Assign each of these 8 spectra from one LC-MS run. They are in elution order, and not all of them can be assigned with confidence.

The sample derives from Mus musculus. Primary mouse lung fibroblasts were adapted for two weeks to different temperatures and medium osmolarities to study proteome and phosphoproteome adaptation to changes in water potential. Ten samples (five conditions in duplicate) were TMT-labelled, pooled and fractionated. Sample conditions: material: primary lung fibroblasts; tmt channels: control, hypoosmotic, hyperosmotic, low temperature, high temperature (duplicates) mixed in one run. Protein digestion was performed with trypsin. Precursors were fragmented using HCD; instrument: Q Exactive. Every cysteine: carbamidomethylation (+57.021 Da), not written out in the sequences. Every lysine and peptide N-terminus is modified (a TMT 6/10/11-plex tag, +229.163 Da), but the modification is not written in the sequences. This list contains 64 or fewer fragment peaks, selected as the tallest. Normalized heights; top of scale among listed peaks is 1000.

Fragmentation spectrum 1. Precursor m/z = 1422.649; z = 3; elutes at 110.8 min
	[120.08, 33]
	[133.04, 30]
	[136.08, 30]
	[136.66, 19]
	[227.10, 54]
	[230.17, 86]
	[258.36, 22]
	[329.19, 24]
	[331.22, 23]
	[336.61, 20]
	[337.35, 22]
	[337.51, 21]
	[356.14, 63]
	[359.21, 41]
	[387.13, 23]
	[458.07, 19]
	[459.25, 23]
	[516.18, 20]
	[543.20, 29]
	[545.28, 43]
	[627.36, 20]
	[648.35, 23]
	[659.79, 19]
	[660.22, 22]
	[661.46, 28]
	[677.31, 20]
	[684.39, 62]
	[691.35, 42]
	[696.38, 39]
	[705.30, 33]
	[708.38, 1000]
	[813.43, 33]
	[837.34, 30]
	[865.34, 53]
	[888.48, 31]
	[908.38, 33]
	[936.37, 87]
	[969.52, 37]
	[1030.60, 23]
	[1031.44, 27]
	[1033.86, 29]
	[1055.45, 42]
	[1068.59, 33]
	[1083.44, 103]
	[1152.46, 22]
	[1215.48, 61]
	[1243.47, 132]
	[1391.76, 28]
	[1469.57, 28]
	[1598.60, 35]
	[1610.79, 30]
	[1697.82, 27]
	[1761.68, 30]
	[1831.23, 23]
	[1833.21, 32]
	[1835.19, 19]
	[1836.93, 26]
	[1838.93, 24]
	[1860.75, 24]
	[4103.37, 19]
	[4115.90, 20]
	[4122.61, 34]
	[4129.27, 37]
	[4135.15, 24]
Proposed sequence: EGECCAFCPEEYVSPNSEDVGVEGPKGDPGPQGPR at M+1 (85%)
Calculated monoisotopic mass: 4263.9189 Da; Intensity explained: 74%; Bonds covered: 15 of 34
What each peak is: 708.38 y7 | 1243.47 b8 | 1083.44 b7 | 936.37 b6 | 230.17 tag ion | 356.14 int(PEE) | 1215.48 a8 | 227.10 int(PE) | 865.34 b5 | 545.28 b3 | 691.35 y7-17 | 1055.45 a7 | 359.21 b1 | 696.38 y12^2 | 1598.60 b11 | 705.30 b4 | 908.38 a6 | 120.08 F immonium | 888.48 y16^2 | 1761.68 b12 | 837.34 a5 | 136.08 Y immonium | 133.04 C(cam) immonium | 543.20 int(PNSED) | 1391.76 y12 | 1469.57 b10 | 329.19 y3 | 1860.75 b13 | 331.22 a1 | 387.13 int(CPE) | 516.18 int(CPEE) | 677.31 a4 | 627.36 int(PKGD)

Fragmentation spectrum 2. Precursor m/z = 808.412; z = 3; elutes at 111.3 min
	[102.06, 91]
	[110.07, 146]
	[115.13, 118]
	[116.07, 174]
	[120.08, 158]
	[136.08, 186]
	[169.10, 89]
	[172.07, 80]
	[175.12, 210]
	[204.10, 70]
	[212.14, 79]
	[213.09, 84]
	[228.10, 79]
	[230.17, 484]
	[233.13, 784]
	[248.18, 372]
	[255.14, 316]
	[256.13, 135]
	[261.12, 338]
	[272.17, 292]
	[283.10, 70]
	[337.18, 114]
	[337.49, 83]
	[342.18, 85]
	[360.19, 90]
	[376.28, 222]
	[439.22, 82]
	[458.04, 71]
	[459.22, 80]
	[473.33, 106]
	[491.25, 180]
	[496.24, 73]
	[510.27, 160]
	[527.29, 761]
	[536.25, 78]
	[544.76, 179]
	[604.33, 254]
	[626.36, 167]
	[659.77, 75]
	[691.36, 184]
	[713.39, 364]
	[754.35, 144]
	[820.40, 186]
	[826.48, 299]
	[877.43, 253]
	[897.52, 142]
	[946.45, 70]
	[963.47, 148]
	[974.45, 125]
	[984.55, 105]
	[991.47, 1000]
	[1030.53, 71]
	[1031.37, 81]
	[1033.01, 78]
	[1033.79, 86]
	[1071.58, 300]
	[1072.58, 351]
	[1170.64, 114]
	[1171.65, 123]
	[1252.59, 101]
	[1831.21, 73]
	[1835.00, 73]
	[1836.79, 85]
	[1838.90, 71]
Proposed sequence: TCLSEGNPYVSSALSVPASPR at M+2 (99%)
Calculated monoisotopic mass: 2420.2209 Da; Intensity explained: 71%; Bonds covered: 16 of 20
What each peak is: 991.47 b7 | 233.13 int(PY-28) | 527.29 y5 | 230.17 tag ion | 713.39 y7 | 1072.58 y11 iso1 | 261.12 int(PY) | 255.14 y2-17 | 1071.58 y11 | 826.48 y8 | 272.17 y2 | 604.33 b3 | 877.43 b6 | 175.12 y1 | 820.40 b5 | 136.08 Y immonium | 691.36 b4 | 491.25 b2 | 626.36 y6 | 510.27 y5-17 | 963.47 a7 | 897.52 y9 | 256.13 int(PAS) | 974.45 b7-17 | 1171.65 y12 iso1 | 1170.64 y12 | 984.55 y10 | 102.06 E immonium | 360.19 int(PYV) | 169.10 int(PA) | 342.18 y3-17 | 172.07 int(GN)

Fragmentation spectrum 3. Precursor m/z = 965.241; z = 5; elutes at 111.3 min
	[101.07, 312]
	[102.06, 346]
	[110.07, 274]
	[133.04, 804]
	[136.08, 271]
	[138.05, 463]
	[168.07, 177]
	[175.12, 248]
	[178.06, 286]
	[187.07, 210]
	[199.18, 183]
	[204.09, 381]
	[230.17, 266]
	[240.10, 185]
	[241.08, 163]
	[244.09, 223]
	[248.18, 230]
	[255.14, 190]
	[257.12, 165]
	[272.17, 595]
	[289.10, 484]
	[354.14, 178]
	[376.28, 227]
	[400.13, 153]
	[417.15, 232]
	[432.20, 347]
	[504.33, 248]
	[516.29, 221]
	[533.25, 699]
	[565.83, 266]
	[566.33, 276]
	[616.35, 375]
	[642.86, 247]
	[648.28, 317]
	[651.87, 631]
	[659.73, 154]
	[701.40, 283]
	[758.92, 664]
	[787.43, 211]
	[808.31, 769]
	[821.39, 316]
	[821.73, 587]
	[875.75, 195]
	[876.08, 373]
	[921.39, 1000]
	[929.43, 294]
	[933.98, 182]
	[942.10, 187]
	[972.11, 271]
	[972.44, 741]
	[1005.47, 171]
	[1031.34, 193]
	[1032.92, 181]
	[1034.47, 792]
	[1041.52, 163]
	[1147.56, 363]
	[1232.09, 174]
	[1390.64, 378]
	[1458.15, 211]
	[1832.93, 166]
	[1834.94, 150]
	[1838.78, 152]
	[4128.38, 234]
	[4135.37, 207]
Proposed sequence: KGEEEVTAVDGYETDHQDYCEVCQQGGEIILCDTCPR at M+3 (70%); or KGEEEVTAVDGYETDHQ(+0.98)DYCEVCQQGGEIILCDTCPR at M+2 (25%)
Either deamidation, or the instrument picked a heavier isotope.
What each peak is (best match): 921.39 y7 | 133.04 C(cam) immonium | 1034.47 y8 | 808.31 y6 | 972.44 b21^3 iso1 | 533.25 y4 | 758.92 b10^2 | 651.87 b8^2 | 272.17 y2 | 821.73 b18^3 iso1 | 289.10 int(CQ) | 1390.64 y12 | 616.35 b7^2 | 876.08 b19^3 iso1 | 1147.56 y9 | 432.20 y3 | 102.06 E immonium | 648.28 y5 | 821.39 b18^3 | 101.07 Q immonium | 701.40 b9^2 | 566.33 b6^2 iso1 | 110.07 H immonium | 136.08 Y immonium | 972.11 b21^3 | 230.17 tag ion | 565.83 b6^2 | 175.12 y1 | 642.86 b8-18^2 | 417.15 int(CQQ) | 244.09 int(QD) | 516.29 b5^2 | 787.43 b11^2 | 187.07 int(GE) | 875.75 b19^3 | 255.14 y2-17 | 354.14 int(TDH) | 257.12 int(QQ) | 1041.52 b15^2

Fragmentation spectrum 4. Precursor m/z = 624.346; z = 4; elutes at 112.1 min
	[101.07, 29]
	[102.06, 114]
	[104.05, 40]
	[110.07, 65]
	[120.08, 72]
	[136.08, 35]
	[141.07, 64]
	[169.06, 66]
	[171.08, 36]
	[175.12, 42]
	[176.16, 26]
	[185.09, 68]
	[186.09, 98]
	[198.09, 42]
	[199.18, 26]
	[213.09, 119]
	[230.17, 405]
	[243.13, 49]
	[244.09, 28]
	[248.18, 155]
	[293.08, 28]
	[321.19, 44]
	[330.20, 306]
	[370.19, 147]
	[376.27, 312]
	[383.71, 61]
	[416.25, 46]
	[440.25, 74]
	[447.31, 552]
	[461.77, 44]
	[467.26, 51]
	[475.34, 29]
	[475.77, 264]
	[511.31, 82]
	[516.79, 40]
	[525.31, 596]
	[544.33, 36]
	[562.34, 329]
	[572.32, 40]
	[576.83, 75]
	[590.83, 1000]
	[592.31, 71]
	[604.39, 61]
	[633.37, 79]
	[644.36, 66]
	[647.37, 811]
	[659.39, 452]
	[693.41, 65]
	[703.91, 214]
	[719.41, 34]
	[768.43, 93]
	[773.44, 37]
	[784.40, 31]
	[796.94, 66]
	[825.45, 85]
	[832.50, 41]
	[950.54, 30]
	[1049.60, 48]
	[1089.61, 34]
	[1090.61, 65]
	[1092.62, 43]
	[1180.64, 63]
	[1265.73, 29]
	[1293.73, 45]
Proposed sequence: NRHEIAVMLLEGGANPDAK at M+1 (99%)
Calculated monoisotopic mass: 2492.3575 Da; Intensity explained: 81%; Bonds covered: 15 of 18
What each peak is: 590.83 b8^2 | 647.37 b9^2 | 525.31 b7^2 | 447.31 y2 | 659.39 y4 | 230.17 tag ion | 562.34 y3 | 376.27 y1 | 330.20 y4^2 | 475.77 b6^2 | 703.91 b10^2 | 213.09 int(PD) | 102.06 E immonium | 186.09 int(AN) | 768.43 b11^2 | 825.45 b13^2 | 440.25 b5^2 | 592.31 y10-17^2 | 185.09 int(PD-28) | 796.94 b12^2 | 110.07 H immonium | 1180.64 b8 | 383.71 b4^2 | 467.26 b6-17^2 | 243.13 int(EI) | 1049.60 b7 | 1293.73 b9 | 321.19 y4-18^2 | 104.05 M immonium | 516.79 b7-17^2 | 773.44 y5 | 544.33 y3-18 | 950.54 b6 | 1265.73 a9 | 244.09 int(EGG)

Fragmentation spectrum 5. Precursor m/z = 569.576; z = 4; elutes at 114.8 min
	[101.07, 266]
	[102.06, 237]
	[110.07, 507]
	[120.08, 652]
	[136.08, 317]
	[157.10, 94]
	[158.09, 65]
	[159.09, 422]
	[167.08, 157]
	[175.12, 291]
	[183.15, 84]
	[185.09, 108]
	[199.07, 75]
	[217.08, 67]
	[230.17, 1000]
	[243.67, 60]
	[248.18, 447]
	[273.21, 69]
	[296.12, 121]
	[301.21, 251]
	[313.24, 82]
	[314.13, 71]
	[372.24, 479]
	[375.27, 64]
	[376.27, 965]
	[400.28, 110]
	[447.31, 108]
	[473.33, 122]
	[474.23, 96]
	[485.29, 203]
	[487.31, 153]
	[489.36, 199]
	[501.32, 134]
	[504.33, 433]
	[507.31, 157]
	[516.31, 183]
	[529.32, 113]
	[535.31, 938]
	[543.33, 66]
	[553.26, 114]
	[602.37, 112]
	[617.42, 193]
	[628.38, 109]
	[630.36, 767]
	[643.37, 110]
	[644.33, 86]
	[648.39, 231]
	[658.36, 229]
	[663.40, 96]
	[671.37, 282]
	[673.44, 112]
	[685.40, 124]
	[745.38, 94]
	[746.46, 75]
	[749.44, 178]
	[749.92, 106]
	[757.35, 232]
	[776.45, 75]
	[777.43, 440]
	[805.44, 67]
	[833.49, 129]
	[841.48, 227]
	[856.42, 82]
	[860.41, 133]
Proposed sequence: AAYLQENGKPLDEVLR at M+1 (95%)
Calculated monoisotopic mass: 2273.2785 Da; Intensity explained: 36%; Bonds covered: 10 of 15
What each peak is: 230.17 tag ion | 535.31 b3 | 372.24 b2 | 136.08 Y immonium | 175.12 y1 | 101.07 Q immonium | 301.21 b1 | 102.06 E immonium | 648.39 b4 | 841.48 y7 | 516.31 y4 | 507.31 a3 | 685.40 y10^2 | 628.38 y9^2 | 749.92 y11^2 | 776.45 b5 | 273.21 a1 | 805.44 y12-17^2 | 158.09 y1-17

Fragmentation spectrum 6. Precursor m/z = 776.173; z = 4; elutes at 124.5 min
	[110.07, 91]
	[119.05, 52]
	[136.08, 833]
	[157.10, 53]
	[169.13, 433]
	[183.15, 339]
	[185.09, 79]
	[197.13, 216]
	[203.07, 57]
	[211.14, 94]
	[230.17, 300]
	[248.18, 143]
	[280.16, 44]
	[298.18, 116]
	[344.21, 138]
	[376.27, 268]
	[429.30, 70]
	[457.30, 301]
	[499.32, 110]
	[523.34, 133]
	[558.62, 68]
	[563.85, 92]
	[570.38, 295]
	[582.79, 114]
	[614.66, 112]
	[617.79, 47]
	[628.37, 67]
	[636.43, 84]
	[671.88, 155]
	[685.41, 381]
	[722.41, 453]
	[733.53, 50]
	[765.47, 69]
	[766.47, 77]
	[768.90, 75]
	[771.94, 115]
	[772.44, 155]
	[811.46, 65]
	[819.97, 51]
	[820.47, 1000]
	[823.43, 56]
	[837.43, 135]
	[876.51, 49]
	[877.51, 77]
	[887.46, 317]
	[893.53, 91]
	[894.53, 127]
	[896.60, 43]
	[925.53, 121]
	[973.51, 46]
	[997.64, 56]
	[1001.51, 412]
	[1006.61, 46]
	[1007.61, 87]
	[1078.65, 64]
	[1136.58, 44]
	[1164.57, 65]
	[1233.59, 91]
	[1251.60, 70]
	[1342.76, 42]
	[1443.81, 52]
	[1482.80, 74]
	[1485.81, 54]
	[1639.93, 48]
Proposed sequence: NILDSDNYSPIPVTSEETYKK at M+1 (99%)
Calculated monoisotopic mass: 3099.6584 Da; Intensity explained: 80%; Bonds covered: 19 of 20
What each peak is: 820.47 y10^2 | 136.08 Y immonium | 722.41 y8^2 | 169.13 int(PV-28) | 1001.51 b7 | 685.41 b4 | 183.15 int(PI-28) | 887.46 b6 | 457.30 b2 | 230.17 tag ion | 570.38 b3 | 376.27 y1 | 197.13 int(PV) | 772.44 b5 | 671.88 y7^2 | 344.21 b1 | 925.53 y12^2 | 298.18 int(SPI) | 771.94 y9^2 | 499.32 y4^2 | 211.14 int(PI) | 563.85 y5^2 | 1233.59 b9-18 | 185.09 int(SP) | 429.30 a2 | 1251.60 b9 | 628.37 y6^2 | 811.46 y10-18^2 | 1164.57 b8 | 203.07 int(DS) | 997.64 y4 | 157.10 int(SP-28) | 1443.81 y8 | 733.53 y2 | 1639.93 y10 | 973.51 a7 | 280.16 int(SPI-18) | 1136.58 a8 | 896.60 y3 | 1342.76 y7

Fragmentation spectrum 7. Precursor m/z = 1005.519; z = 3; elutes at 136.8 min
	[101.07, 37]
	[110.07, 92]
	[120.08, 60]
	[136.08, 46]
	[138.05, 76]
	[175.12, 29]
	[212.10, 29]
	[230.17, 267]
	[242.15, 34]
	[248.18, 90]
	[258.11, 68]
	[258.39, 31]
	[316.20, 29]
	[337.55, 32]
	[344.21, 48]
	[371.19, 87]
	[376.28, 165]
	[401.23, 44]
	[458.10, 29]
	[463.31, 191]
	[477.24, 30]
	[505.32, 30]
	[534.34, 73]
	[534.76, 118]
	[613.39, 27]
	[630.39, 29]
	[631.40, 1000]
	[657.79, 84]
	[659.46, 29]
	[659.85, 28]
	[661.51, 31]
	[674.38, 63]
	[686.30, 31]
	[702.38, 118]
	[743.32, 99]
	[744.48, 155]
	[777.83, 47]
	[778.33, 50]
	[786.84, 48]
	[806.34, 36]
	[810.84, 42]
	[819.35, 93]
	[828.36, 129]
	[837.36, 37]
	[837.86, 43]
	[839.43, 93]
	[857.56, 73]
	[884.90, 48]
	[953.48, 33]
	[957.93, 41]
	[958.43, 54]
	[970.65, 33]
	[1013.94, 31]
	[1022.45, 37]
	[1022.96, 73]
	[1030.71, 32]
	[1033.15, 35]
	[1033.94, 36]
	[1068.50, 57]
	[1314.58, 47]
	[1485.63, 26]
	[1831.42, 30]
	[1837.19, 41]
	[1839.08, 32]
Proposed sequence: NGPGFHNDMDGNSTIQELLIPASK at M+1 (99%)
Calculated monoisotopic mass: 3012.5381 Da; Intensity explained: 82%; Bonds covered: 19 of 23
What each peak is: 631.40 y4 | 230.17 tag ion | 463.31 y2 | 376.28 y1 | 744.48 y5 | 828.36 b14-18^2 | 534.76 b8^2 | 702.38 b5 | 743.32 b12^2 | 839.43 b6 | 110.07 H immonium | 371.19 int(IQE) | 657.79 b10^2 | 1022.96 b17^2 iso1 | 534.34 y3 | 857.56 y6 | 258.11 int(QE) | 674.38 a5 | 120.08 F immonium | 1068.50 b8 | 958.43 b16^2 iso1 | 778.33 b13-17^2 | 884.90 b15-18^2 | 344.21 b1 | 786.84 b13^2 | 1314.58 b10 | 777.83 b13-18^2 | 401.23 b2 | 837.86 b14^2 iso1 | 957.93 b16^2 | 101.07 Q immonium | 837.36 b14^2 | 1022.45 b17^2 | 242.15 int(IQ) | 953.48 b7 | 970.65 y7 | 1013.94 b17-17^2 | 686.30 b11^2 | 477.24 b7^2 | 212.10 int(GPG) | 316.20 y4^2 | 613.39 y4-18 | 1485.63 b12

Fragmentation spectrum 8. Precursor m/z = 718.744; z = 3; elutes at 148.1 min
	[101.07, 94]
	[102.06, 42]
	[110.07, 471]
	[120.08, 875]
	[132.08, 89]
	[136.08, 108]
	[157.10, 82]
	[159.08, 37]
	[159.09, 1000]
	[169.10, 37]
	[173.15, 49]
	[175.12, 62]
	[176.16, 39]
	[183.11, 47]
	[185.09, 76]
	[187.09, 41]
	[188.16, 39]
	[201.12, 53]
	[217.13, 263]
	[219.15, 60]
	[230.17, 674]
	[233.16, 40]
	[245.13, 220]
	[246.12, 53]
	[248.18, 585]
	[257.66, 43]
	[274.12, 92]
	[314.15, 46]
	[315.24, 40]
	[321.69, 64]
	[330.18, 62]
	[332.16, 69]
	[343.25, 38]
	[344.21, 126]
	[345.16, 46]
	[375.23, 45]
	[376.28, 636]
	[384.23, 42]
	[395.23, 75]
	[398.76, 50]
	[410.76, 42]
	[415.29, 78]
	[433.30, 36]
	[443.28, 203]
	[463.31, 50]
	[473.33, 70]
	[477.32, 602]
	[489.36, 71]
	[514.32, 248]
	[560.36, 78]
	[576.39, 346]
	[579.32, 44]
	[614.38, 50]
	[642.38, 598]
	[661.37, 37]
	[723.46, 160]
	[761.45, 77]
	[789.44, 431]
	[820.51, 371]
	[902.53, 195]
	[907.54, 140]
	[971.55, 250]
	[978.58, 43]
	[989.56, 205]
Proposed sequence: NVAQFLSWASPFVTK at M+1 (99%)
Calculated monoisotopic mass: 2152.2087 Da; Intensity explained: 77%; Bonds covered: 14 of 14
What each peak is: 159.09 W immonium | 120.08 F immonium | 230.17 tag ion | 376.28 y1 | 477.32 y2 | 642.38 b4 | 789.44 b5 | 820.51 y5 | 576.39 y3 | 217.13 int(PF-28) | 971.55 b7-18 | 514.32 b3 | 245.13 int(PF) | 989.56 b7 | 443.28 b2 | 902.53 b6 | 723.46 y4 | 907.54 y6 | 344.21 b1 | 101.07 Q immonium | 274.12 int(SW) | 157.10 int(SP-28) | 415.29 a2 | 761.45 a5 | 185.09 int(SP) | 332.16 int(SPF) | 201.12 int(LS) | 246.12 int(SW-28) | 614.38 a4 | 183.11 int(LS-18) | 345.16 int(SWA) | 314.15 int(SPF-18) | 978.58 y7 | 410.76 y5^2 | 159.08 int(AS)